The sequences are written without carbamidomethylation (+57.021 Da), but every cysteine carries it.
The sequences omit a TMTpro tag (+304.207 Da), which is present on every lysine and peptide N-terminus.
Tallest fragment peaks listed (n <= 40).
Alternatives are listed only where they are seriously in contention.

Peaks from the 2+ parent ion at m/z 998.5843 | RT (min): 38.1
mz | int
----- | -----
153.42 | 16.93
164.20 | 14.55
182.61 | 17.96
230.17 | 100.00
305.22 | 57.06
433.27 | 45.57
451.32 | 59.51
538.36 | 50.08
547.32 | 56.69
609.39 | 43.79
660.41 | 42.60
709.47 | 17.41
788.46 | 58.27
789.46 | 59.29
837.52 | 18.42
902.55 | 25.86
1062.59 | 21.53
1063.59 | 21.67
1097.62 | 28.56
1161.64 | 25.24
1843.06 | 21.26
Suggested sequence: QNLQICVQVASK (confidence 0.99)
Mods: only the fixed ones; Chemical formula: C74[13C]14H152N20[15N]4O25S; Calculated monoisotopic mass: 1995.1432 Da; Error: +5.4 ppm; Matched intensity: 59%; Cleavages seen: 7 of 11; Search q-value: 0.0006; Observed mass: 1995.154 Da; Order taken from the database: I5-V9
Interpreted peaks: 305.22 is tag ion, 433.27 is b1, 451.32 is y1, 538.36 is y2, 547.32 is b2, 609.39 is y3, 660.41 is b3, 788.46 is b4, 789.46 is b4 isotope

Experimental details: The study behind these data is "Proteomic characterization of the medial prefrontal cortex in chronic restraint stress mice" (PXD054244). This one is from Mus musculus. Sample conditions: material: medial prefrontal cortex. Enzyme used for proteolysis: trypsin. The spectra were recorded on Orbitrap Fusion Lumos.